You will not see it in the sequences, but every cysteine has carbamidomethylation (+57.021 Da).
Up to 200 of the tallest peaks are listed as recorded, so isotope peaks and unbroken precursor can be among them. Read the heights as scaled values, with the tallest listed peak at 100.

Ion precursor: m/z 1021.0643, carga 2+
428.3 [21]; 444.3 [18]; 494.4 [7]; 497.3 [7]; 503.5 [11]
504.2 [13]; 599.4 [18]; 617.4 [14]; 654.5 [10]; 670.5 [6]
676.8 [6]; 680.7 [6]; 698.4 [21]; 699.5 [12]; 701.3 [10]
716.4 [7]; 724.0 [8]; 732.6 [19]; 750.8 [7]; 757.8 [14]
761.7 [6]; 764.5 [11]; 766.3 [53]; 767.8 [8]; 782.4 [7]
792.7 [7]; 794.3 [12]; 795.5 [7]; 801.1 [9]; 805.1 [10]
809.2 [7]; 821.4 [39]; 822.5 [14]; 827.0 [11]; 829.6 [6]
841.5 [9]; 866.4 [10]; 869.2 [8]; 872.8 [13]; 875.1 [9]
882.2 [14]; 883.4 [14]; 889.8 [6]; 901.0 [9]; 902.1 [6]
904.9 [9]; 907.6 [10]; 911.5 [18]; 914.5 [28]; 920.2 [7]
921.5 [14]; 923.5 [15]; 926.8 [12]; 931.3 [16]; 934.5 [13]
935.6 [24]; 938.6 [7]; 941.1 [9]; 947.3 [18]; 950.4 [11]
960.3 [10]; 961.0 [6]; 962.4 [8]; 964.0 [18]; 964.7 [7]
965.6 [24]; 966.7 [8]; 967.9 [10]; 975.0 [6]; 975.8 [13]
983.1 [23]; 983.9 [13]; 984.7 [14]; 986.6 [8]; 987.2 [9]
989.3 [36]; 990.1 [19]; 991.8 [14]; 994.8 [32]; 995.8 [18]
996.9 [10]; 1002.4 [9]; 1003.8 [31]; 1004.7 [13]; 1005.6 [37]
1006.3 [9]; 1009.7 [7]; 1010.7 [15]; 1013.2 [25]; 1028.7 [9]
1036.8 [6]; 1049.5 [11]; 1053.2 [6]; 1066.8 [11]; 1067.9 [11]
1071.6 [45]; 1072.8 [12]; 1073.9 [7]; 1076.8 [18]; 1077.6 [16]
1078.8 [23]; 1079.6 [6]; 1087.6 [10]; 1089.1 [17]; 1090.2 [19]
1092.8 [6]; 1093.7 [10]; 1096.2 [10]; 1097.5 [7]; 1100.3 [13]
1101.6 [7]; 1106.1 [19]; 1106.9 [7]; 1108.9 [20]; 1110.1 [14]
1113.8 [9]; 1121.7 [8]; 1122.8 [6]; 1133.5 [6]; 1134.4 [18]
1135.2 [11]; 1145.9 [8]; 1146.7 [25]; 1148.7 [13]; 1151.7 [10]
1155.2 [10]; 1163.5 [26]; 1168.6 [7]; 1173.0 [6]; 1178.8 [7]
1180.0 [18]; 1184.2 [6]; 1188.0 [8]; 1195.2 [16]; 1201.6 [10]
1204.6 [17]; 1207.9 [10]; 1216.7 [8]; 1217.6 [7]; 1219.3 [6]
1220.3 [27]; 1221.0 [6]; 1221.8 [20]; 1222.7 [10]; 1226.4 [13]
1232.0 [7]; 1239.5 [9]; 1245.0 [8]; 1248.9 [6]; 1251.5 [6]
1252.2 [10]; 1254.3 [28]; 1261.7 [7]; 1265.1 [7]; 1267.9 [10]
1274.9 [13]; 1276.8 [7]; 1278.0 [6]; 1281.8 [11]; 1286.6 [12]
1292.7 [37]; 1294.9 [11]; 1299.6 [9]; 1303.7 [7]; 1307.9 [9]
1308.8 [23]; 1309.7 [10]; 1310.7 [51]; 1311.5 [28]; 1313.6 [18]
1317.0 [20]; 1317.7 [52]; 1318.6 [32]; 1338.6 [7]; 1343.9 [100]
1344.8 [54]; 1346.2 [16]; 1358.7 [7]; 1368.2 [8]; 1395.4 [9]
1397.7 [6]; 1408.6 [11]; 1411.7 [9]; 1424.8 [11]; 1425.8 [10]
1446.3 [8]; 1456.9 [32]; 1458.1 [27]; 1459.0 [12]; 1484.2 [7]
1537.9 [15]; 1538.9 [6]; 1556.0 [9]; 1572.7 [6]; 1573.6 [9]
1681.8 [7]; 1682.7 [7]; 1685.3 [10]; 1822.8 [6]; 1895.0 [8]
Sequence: VDAAEVLPAVAALGFIDELK
Confidence in the match: 0.99
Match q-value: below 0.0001 | Protein's organism: Eubacterium limosum | Measured neutral mass: 2040.114 Da | Order not fixed by the main ion series: V1-E5, P8-A9, D17-L19
Ion assignments: 504.2 y4, 617.4 y5, 764.5 y6, 821.4 y7, 934.5 y8, 1005.6 y9, 1076.8 y10, 1343.9 y13, 1456.9 y14, 1556.0 y15, 698.4 b7, 866.4 b9, 965.6 b10, 1424.8 b15, 1895.0 b19, 599.4 y5-H2O, 670.5 a7, 1537.9 b16 or y15-H2O, 699.5 b7 13C, 822.5 y7 13C, 966.7 b10 13C, 1077.6 y10 13C, 1344.8 y13 13C, 1425.8 b15 13C

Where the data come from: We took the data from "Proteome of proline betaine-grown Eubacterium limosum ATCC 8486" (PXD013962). This one is from Eubacterium limosum. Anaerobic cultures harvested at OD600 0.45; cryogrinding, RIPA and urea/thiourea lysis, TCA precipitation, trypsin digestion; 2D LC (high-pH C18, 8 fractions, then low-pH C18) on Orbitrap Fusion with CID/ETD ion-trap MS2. The sample: strain: ATCC 8486; material: cells; medium: defined medium with 50 mM proline betaine; treatment: growth substrate proline betaine. The digest was prepared with trypsin. MS used: Orbitrap Fusion. Fragment masses are of low resolution, good to about 0.5 m/z.